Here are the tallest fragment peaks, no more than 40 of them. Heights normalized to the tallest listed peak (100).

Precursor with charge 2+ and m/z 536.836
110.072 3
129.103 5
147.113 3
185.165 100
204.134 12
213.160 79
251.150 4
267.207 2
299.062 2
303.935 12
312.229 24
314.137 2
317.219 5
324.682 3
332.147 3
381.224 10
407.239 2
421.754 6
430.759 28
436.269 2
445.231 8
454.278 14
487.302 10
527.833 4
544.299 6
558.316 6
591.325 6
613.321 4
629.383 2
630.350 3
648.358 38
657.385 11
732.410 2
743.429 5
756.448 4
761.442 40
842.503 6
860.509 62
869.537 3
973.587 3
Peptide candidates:
1. VIVLGHHLGK - 0.99
Modified residues: none
Molecular formula: C50H85N15O11
Monoisotopic mass: 1071.6553 Da
Cleavages seen: 8 of 9
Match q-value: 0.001
Observed mass: 1071.657 Da
Cleavage: one end was not made by the enzyme
Peak labels:
* 185.17 = a2
* 213.16 = b2
* 860.51 = y8
* 761.44 = y7
* 648.36 = y6
* 430.76 = y8²⁺
* 312.23 = b3
* 454.28 = y4
* 204.13 = y2
* 381.22 = y7²⁺
* 487.30 = y9²⁺
* 445.23 = internal LGHH
* 317.22 = y3
* 129.10 = y1-H2O
* 251.15 = internal HL
* 527.83 = precursor-H2O²⁺
* 756.45 = b7
* 147.11 = y1
* 973.59 = y9
* 332.15 = internal GHH
* 324.68 = y6²⁺
* 110.07 = imm(H)
* 869.54 = b8
* 407.24 = internal VLGH
* 436.27 = y4-H2O

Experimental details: The sample was taken from Mus musculus. The digesting enzyme was trypsin. Measured on Q Exactive HF-X (HCD).